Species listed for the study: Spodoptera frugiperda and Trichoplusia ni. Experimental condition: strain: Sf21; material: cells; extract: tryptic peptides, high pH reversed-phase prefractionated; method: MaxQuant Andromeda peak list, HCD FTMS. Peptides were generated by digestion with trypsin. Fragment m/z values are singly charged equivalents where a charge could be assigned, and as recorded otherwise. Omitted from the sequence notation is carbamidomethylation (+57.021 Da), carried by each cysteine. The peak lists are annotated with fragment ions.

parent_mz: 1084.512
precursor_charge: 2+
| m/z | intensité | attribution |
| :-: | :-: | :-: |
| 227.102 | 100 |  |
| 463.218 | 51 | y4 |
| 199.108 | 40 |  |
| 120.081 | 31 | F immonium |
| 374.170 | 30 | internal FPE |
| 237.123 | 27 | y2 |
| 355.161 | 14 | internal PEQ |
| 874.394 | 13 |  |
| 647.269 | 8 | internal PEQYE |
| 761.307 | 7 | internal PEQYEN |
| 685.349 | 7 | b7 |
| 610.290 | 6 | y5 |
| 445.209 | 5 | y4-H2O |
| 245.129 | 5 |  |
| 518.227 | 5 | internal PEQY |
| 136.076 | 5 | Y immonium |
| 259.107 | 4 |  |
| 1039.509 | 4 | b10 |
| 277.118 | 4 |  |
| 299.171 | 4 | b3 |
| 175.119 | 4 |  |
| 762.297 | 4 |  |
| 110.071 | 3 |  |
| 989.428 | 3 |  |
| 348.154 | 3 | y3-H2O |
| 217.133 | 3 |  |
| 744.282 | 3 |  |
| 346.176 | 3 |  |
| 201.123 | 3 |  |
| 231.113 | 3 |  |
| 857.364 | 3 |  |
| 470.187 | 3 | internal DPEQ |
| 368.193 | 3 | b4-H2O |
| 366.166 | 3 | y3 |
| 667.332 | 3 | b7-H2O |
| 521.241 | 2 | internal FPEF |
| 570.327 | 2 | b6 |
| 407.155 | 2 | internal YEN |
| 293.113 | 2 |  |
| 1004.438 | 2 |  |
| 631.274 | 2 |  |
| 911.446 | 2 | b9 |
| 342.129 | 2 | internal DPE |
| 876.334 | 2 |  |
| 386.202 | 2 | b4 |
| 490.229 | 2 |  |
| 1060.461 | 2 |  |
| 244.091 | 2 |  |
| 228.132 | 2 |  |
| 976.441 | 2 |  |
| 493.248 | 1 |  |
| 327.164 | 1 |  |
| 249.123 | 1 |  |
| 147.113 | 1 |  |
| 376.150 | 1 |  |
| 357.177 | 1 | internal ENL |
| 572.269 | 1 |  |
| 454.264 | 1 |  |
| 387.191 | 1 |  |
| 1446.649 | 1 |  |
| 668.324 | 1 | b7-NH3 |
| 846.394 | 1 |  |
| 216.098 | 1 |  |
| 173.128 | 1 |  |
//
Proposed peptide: LGQSLADPEQYENLFPEFA
Conf.: almost certain, 99%
Modified residues: none | Calculated monoisotopic mass: 2167.0110 Da | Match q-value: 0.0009 | Measured neutral mass: 2167.009 Da | Termini: one end was not made by the enzyme | Order taken from the database: L1-Q3, L5-A6, P8-E9, Y11-L14, F18-A19